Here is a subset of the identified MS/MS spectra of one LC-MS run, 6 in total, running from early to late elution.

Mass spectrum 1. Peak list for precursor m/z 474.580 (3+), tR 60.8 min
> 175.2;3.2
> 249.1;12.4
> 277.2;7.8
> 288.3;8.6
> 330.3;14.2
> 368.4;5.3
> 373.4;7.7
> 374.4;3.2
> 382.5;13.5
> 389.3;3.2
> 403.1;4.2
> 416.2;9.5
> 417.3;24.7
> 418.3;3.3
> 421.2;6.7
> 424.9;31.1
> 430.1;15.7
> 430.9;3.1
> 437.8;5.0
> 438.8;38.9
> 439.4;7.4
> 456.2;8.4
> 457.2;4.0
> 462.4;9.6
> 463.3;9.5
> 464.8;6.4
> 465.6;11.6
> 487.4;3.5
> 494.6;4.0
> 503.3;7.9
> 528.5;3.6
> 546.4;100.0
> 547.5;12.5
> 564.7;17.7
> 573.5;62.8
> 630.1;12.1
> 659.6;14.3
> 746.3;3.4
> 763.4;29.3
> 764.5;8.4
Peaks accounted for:
mz,ion
175.2,y1+ +R
288.3,y2+ +L
417.3,y3+ +E
546.4,y4+ +E
659.6,y5+ +L
330.3,y5++
573.5,y9++
630.1,y10++ +L
277.2,b2+ +YL
763.4,b6+
382.5,b6++
438.8,b7++ +L
373.4,b6-H2O++
418.3,y3+ M+1
547.5,y4+ M+1
764.5,b6+ M+1
Peptide call: YLKDNELEELR (99%)

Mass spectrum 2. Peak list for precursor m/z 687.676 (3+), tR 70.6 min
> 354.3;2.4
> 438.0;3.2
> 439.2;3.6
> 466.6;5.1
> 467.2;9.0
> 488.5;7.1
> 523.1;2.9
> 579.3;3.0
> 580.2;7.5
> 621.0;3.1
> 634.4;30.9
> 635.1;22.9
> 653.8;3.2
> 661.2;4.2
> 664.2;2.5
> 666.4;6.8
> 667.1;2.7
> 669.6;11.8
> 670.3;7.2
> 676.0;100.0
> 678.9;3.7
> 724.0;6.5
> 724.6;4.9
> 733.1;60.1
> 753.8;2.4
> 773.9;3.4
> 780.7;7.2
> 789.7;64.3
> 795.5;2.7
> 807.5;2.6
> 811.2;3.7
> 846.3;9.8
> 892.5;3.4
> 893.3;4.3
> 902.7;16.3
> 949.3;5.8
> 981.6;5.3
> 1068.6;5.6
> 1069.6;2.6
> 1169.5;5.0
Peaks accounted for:
mz,ion
666.4,y5+
795.5,y6+ +E
981.6,y8+ +GE
1068.6,y9+ +S
1169.5,y10+ +T
733.1,y13++ +GTH
789.7,y14++ +I
846.3,y15++ +I
902.7,y16++ +L
892.5,b8+
354.3,b3-NH3+
467.2,b4-NH3+
1069.6,y9+ M+1
Peptide call: QELIIGTHTSGEEENYLK (99%)

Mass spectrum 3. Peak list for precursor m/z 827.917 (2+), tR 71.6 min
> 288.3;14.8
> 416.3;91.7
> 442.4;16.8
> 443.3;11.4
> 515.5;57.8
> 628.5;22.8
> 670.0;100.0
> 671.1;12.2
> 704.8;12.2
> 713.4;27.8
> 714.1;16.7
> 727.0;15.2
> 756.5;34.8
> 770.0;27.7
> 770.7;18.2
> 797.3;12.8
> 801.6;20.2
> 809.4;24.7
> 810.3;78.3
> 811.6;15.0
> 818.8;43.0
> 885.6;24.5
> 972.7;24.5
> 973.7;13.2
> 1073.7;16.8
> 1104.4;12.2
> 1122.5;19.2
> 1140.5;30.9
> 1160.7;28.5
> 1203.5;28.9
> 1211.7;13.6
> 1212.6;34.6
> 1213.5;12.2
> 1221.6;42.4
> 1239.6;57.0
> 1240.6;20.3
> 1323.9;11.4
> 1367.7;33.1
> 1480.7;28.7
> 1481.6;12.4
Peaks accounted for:
mz,ion
288.3,y2+ +LR
416.3,y3+ +Q
515.5,y4+ +V
628.5,y5+ +L
756.5,y6+ +Q
885.6,y7+ +E
972.7,y8+ +S
1073.7,y9+ +T
1160.7,y10+ +S
1323.9,y11+ +Y
727.0,y12++ +E
1140.5,b10+
1239.6,b11+ +V
1367.7,b12+ +Q
1480.7,b13+ +L
1122.5,b10-H2O+
1221.6,b11-H2O+
1211.7,a11+
818.8,parent-H2O++
973.7,y8+ M+1
1240.6,b11+ M+1
1481.6,b13+ M+1
Peptide call: TTEYSTSEQLVQLR (99%)

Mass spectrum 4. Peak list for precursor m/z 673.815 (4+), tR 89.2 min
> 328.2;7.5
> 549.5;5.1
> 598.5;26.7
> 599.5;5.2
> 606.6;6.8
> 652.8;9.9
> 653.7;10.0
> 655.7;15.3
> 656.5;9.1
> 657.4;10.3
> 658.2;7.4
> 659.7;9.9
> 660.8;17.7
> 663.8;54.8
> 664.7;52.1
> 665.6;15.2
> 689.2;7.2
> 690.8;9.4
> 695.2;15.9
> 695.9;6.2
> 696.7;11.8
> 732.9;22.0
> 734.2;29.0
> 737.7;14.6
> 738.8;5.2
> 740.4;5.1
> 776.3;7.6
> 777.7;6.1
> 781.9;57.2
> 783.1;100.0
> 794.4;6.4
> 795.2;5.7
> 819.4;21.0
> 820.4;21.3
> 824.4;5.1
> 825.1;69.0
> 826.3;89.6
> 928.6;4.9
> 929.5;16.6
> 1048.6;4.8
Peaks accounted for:
mz,ion
826.3,y21+++
695.2,b6+
734.2,b13++
Peptide call: ESGEYESELNNVDQILEKM[+15.9949]PHSK (85%); alternatively other (15%)

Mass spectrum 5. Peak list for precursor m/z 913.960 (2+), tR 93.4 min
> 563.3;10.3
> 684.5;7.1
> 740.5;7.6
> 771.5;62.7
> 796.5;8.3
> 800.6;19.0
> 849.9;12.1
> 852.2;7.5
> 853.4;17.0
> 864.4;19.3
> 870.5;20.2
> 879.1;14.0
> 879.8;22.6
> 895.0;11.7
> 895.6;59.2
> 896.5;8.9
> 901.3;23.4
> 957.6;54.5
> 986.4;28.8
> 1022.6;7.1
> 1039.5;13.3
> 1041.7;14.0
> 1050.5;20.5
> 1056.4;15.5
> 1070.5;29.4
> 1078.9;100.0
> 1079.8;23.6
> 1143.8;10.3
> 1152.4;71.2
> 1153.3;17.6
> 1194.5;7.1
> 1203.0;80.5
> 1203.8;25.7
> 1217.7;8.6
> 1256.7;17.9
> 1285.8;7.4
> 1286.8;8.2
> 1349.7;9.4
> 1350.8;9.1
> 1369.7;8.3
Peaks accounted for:
mz,ion
771.5,y7+
957.6,y8+ +W
1070.5,y9+ +I
1217.7,y10+ +F
800.6,y14++
849.9,y15++ +V
870.5,b9+
1056.4,b10+ +W
740.5,b8-NH3+
853.4,b9-NH3+
1039.5,b10-NH3+
Peptide call: GAVGPNNFIWPAEDALR (90%)

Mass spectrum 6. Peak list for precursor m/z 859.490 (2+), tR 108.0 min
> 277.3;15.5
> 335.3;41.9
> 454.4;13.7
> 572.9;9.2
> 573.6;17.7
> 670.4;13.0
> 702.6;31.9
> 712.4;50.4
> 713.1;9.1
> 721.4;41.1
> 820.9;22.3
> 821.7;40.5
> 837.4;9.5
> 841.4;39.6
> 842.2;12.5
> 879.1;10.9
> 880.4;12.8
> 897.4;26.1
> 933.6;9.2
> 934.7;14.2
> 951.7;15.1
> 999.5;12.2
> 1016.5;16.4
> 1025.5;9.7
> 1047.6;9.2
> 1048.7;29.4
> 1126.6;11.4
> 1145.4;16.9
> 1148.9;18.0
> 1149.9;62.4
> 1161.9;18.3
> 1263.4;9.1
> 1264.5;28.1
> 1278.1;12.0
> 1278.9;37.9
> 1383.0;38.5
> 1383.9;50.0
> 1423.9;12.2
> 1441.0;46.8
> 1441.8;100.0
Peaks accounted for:
mz,ion
670.4,y5+
880.4,y7+ +LP
1278.9,y10+ +LER
951.7,b8+
1048.7,b9+ +P
933.6,b8-H2O+
934.7,b8-NH3+
Peptide call: RIAVLERLPNFFDK (90%)

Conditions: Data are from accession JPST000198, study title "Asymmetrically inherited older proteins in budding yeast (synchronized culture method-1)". The sample analysed here came from Saccharomyces cerevisiae. Recorded for this sample: material: mother cells; treatment: alpha-factor synchronization; time: one cell cycle after G1 release; fraction: fraction 4. Proteolysis: trypsin. The mass spectrometer used for acquisition was LTQ Orbitrap. Low-resolution MS/MS; allow 0.5 m/z on fragment masses.